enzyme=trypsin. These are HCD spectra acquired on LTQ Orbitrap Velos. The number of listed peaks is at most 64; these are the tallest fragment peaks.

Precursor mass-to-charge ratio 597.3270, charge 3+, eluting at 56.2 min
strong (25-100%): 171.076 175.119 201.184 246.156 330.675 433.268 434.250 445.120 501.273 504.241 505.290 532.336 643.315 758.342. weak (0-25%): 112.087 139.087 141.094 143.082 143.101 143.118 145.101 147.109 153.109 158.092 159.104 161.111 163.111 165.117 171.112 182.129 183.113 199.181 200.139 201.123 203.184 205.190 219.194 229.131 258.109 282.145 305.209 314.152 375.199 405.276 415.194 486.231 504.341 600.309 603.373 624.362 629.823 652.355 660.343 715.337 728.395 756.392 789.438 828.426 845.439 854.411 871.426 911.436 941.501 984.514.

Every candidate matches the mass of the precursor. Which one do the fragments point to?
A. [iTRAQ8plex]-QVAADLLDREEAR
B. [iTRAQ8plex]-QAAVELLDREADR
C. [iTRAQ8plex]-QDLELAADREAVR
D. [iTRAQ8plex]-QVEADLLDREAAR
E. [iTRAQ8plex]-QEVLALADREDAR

A = [iTRAQ8plex]-QVAADLLDREEAR.

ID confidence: 99%
Labelled peaks:
175.119: y1
246.156: y2
375.199: y3
504.241: y4
660.343: y5
330.675: y5 2+
501.273: y8 2+
629.823: y11 2+
433.268: b1
532.336: b2
603.373: b3
789.438: b5
158.092: y1-NH3
229.131: y2-NH3
486.231: y4-H2O
643.315: y5-NH3
758.342: y6-NH3
871.426: y7-NH3
984.514: y8-NH3
405.276: a1
504.341: a2
143.082: internal-AA
143.118: internal-VA-CO
171.112: internal-VA
258.109: internal-AAD
415.194: internal-REE
112.087: imm. R-NH3
305.209: intact tag